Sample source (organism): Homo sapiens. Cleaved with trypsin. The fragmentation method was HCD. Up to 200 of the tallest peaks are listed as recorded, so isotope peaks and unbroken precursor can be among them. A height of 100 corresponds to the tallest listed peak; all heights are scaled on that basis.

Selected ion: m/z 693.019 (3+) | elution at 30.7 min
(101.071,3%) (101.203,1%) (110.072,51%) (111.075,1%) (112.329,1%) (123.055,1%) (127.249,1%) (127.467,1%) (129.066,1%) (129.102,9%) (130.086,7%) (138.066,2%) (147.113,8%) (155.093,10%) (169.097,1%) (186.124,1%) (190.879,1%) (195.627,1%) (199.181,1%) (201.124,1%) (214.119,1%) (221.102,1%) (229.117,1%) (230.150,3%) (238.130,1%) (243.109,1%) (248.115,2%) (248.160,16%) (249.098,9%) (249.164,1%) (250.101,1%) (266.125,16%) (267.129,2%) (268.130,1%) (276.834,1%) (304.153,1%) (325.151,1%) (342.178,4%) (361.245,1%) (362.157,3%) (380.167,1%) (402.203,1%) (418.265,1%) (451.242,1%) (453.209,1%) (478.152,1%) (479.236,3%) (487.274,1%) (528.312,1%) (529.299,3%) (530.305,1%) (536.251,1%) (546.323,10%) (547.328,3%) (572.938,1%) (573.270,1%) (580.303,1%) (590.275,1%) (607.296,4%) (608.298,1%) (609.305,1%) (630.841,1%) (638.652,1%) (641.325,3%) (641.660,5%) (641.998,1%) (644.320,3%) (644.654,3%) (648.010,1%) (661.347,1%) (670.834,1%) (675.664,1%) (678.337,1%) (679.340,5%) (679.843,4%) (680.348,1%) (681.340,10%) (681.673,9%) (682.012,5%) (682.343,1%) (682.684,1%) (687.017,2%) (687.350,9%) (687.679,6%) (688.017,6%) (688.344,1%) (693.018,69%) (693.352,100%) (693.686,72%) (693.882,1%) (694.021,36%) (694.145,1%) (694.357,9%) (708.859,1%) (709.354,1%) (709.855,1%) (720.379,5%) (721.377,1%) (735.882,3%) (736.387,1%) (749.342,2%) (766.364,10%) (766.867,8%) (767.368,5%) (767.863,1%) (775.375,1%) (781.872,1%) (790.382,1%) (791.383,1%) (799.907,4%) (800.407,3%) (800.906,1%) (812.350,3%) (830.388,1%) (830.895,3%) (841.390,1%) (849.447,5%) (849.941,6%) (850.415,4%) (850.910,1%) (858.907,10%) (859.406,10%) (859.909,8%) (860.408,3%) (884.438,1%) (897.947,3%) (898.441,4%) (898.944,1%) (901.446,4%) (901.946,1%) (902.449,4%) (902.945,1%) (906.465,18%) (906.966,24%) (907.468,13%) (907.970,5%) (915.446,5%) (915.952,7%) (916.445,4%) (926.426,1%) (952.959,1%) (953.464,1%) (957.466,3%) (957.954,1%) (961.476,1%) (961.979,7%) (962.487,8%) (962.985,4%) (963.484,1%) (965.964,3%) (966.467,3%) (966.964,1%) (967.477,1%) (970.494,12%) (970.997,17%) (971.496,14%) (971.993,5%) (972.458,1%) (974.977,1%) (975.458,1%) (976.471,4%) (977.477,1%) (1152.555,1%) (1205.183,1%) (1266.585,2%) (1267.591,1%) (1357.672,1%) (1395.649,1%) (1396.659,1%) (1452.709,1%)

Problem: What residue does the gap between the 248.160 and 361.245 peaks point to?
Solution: Measured gap 113.085 versus residue mass 113.084: a match to leucine or isoleucine (L/I).

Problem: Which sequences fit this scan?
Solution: HQNVQLPREGQEDQGLTK
Reliability: 99%
Runners-up: none

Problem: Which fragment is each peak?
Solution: 101.071 [Imm-Q] | 110.072 [Imm-H] | 111.075 [Imm-H 13C] | 129.102 [y1-18] | 130.086 [y1-17] | 147.113 [y1] | 186.124 [internal NV-28] | 201.124 [y4-17^2] | 214.119 [internal NV] | 230.150 [y2-18] | 238.130 [a2] | 243.109 [internal QN] | 248.115 [b2-18] | 248.160 [y2] | 249.098 [b2-17] | 249.164 [y2 13C] | 250.101 [b2-17 13C] | 266.125 [b2] | 267.129 [b2 13C] | 268.130 [b2 13C2] | 304.153 [b5^2] | 342.178 [internal QNV] | 361.245 [y3] | 362.157 [b3-18] | 380.167 [b3] | 418.265 [y4] | 451.242 [a4] | 479.236 [b4] | 487.274 [b8^2] | 528.312 [y5-18] | 529.299 [y5-17] | 530.305 [y5-17 13C] | 546.323 [y5] | 547.328 [y5 13C] | 580.303 [b10^2] | 590.275 [b5-17] | 607.296 [b5] | 608.298 [b5 13C] | 609.305 [b5 13C2] | 644.320 [b11^2] | 661.347 [y6] | 670.834 [y12-17^2] | 679.340 [y12^2] | 679.843 [y12^2 13C] | 680.348 [y12^2 13C2] | 687.017 [parent-18^3] | 687.350 [parent-17^3] | 687.679 [parent-17^3 13C] | 688.017 [parent-17^3 13C2] | 693.018 [parent^3] | 693.352 [parent^3 13C] | 693.686 [parent^3 13C2] | 694.021 [parent^3 13C3] | 708.859 [b12^2] | 720.379 [b6] | 721.377 [b6 13C] | 735.882 [y13^2] | 736.387 [y13^2 13C] | 766.364 [b13^2] | 766.867 [b13^2 13C] | 767.368 [b13^2 13C2] | 767.863 [b13^2 13C3] | 790.382 [y7] | 799.907 [y14^2] | 800.407 [y14^2 13C] | 800.906 [y14^2 13C2] | 830.388 [b14^2] | 849.447 [y15^2] | 849.941 [y15^2 13C] | 858.907 [b15^2] | 859.406 [b15^2 13C] | 859.909 [b15^2 13C2] | 860.408 [b15^2 13C3] | 897.947 [y16-17^2] | 898.441 [y16-17^2 13C] | 898.944 [y16-17^2 13C2] | 906.465 [y16^2] | 906.966 [y16^2 13C] | 907.468 [y16^2 13C2] | 907.970 [y16^2 13C3] | 915.446 [b16^2] | 915.952 [b16^2 13C] | 916.445 [b16^2 13C2] | 957.466 [y9-18] | 961.476 [y17-18^2] | 961.979 [y17-17^2] | 962.487 [y17-17^2 13C] | 962.985 [y17-17^2 13C2] | 963.484 [y17-17^2 13C3] | 965.964 [b17^2] | 966.467 [b17^2 13C] | 966.964 [b17^2 13C2] | 970.494 [y17^2] | 970.997 [y17^2 13C] | 971.496 [y17^2 13C2] | 971.993 [y17^2 13C3] | 975.458 [y9] | 1357.672 [y12]

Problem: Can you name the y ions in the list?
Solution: y1, y2, y3, y4, y5, y6, y7, y9, y12, y13, y14, y15, y16 and y17.

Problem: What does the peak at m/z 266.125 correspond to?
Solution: The ion b2 gives the peak at m/z 266.125; it corresponds to the first 2 residues (HQ), charge 1+.